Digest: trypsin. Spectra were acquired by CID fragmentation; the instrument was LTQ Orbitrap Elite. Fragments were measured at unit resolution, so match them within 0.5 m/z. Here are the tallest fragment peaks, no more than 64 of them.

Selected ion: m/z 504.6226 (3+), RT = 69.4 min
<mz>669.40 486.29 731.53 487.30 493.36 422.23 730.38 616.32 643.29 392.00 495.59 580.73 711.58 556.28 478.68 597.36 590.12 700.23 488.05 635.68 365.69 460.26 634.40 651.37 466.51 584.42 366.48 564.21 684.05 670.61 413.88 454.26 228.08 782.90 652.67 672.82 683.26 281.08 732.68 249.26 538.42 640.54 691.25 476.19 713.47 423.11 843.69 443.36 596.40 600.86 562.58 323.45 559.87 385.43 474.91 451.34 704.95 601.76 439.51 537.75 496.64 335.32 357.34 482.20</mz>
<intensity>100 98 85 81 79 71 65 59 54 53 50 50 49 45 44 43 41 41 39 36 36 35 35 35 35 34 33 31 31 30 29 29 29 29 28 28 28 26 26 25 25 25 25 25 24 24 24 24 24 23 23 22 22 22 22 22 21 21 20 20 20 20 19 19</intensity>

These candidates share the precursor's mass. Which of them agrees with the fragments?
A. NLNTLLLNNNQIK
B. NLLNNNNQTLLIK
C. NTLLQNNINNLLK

A - NLNTLLLNNNQIK. Tally of matched b and y ions: 12 for A, 4 for B and 4 for C.

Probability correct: 0.99
Identified fragments:
b6	669.40
y7^2	422.23
y6	730.38
y5	616.32
y11^2	643.29
b7^2	392.00
b5	556.28
y8^2	478.68
y6^2	365.69
b2	228.08
b12^2	683.26
b4	443.36
b6^2	335.32